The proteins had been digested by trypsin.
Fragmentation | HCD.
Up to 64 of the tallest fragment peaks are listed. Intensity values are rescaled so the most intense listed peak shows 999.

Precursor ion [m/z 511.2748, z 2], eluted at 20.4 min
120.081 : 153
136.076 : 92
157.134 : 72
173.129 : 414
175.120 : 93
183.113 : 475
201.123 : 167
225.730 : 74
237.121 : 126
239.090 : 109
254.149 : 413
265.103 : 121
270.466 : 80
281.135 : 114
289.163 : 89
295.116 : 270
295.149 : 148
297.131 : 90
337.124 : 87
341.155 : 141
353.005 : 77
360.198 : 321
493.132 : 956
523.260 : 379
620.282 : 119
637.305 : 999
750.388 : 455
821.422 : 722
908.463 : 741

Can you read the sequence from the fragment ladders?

The 2+ precursor ion, m/z 511.2748, has neutral mass 1020.535 Da.

y ladder, read from the C-terminal end, beginning with water plus a proton (19.018):
y1 175.120: +156.102 = R
y2 289.163: +114.043 = N
y3 360.198: +71.035 = A
y4 523.260: +163.062 = Y
y5 637.305: +114.045 = N
y6 750.388: +113.083 = L/I
y7 821.422: +71.034 = A
y8 908.463: +87.041 = S
From the last y ion up to MH+: 113.08 = L/I

Peptide match LSALNYANR; calc. mass 1020.535 Da. Telling L from I takes more than these masses.

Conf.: 0.99
Ion assignments: {"136.076": "imm. Y", "173.129": "a2", "175.120": "y1", "183.113": "b2-H2O", "201.123": "b2", "254.149": "b3-H2O", "289.163": "y2", "360.198": "y3", "523.260": "y4", "620.282": "y5-NH3", "637.305": "y5", "750.388": "y6", "821.422": "y7", "908.463": "y8"}